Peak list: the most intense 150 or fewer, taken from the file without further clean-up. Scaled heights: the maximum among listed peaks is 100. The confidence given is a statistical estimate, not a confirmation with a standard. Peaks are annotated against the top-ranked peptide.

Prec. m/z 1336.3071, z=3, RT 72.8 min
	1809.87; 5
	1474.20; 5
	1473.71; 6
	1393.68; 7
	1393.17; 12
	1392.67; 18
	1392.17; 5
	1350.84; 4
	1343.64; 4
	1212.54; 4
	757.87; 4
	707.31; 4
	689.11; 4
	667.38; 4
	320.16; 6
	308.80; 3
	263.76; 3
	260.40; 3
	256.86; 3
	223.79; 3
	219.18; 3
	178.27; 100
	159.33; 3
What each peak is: [(1212.54, "y11"), (1343.64, "y25^2"), (1392.17, "y26^2 +P"), (1473.71, "y27^2 +Y"), (320.16, "b3 +VYG"), (1474.20, "y27^2 13C")]
Matches:
  VYGAPETELTYPTNIVAAPLAEEEHVSSATSITEC[+71.0371]DK - very low

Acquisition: Recorded for this sample: organism: Papio (baboon). Protease: trypsin. Instrument: Orbitrap Fusion Lumos (fragmentation by HCD).